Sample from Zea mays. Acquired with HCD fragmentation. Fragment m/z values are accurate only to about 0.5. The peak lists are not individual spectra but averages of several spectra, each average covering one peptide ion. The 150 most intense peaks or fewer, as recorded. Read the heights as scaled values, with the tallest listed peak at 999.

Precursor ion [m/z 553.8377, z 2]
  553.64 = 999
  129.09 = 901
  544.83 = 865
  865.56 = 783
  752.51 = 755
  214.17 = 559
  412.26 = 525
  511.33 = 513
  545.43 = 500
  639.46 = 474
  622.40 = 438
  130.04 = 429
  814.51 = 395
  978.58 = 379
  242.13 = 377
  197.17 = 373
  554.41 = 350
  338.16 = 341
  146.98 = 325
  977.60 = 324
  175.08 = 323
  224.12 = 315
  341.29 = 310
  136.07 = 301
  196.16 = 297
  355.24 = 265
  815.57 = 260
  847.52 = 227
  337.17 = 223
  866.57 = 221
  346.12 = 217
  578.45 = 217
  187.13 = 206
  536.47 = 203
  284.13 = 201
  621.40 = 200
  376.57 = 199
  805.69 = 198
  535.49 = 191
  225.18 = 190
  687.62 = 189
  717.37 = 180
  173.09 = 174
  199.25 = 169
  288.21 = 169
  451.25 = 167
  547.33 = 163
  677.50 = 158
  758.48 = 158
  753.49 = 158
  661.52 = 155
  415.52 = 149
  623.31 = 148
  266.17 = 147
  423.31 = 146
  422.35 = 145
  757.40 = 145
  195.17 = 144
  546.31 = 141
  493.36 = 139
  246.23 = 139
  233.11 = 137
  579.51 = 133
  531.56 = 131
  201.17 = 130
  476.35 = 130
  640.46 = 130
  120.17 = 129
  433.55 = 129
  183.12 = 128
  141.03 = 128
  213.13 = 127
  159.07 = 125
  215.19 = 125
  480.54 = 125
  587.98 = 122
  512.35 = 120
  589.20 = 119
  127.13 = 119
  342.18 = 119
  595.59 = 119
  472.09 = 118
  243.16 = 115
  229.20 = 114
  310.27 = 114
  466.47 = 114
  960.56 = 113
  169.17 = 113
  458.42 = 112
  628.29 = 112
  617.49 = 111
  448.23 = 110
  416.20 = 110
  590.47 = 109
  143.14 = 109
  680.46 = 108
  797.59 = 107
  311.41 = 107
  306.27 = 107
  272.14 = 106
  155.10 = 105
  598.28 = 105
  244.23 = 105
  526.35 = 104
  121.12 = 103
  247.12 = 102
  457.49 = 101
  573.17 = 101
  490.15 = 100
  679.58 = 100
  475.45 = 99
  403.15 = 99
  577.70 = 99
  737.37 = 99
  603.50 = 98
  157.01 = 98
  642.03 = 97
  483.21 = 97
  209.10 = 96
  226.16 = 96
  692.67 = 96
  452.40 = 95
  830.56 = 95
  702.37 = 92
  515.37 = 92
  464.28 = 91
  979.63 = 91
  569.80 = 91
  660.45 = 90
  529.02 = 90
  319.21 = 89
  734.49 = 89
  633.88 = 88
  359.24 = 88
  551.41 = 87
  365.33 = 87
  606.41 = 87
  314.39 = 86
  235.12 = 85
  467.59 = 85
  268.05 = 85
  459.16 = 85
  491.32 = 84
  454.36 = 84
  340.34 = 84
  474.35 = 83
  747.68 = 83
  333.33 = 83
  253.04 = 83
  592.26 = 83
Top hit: QLLLQVAGHK
P(correct): 0.99
Modified residues: none
Molecular formula: C50H87N15O13
Theoretical neutral mass: 1105.6608 Da
Residues the ladder does not order: none
Explained peaks: 129.09 y_1-H2O | 214.17 a_2 | 224.12 b_2-H2O | 242.13 b_2 | 266.17 y_2-H2O | 284.13 y_2 | 341.29 y_3 | 355.24 b_3 | 412.26 y_4 | 511.33 y_5 | 512.35 y_5 M+1 | 544.83 precursor-H2O^2 | 639.46 y_6 | 640.46 y_6 M+1 | 677.50 b_6-H2O | 752.51 y_7 | 753.49 y_7 M+1 | 865.56 y_8 | 866.57 y_8 M+1 | 960.56 b_9 | 978.58 y_9 | 979.63 y_9 M+1